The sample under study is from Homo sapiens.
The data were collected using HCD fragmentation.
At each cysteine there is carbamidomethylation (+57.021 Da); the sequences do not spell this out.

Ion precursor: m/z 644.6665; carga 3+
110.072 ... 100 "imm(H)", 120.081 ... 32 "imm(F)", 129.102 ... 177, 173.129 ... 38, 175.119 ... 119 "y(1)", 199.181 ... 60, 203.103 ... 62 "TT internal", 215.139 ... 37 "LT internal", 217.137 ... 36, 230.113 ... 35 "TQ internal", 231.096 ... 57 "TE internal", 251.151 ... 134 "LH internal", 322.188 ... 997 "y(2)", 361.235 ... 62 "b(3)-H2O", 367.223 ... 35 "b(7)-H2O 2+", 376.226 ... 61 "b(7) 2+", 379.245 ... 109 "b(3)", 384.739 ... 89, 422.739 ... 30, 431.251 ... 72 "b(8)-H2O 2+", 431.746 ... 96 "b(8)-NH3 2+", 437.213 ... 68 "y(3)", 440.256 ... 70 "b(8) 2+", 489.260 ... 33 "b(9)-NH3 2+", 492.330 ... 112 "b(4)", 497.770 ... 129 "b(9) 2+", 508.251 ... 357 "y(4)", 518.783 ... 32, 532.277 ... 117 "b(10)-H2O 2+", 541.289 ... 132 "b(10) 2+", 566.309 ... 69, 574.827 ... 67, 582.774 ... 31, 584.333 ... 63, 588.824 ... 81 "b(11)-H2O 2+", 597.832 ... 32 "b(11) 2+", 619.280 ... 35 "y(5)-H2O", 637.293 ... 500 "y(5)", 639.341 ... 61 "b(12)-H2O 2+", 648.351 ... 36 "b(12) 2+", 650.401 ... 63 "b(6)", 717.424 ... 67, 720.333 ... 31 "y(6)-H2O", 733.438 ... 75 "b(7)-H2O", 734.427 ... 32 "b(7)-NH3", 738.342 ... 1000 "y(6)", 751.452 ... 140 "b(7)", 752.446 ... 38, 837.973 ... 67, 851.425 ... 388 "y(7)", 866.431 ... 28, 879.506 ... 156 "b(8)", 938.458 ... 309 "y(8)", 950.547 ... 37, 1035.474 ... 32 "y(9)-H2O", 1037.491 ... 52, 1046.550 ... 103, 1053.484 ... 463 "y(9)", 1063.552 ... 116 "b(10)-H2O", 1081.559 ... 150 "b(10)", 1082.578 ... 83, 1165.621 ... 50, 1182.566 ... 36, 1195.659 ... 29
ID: KLHLGTTQN[Deamidated]SLTEADFR (prob. 99%)
Mods: deamidation on N9; Precursor error: +1.5 ppm; Intensity explained: 84%; Backbone bonds with an ion: 13 of 16; From protein: Vacuolar protein sorting-associated protein 4B (VPS4B, O75351); Position in protein: 311-327; Organism: Homo sapiens; Order taken from the database: K1-H3, G5-T6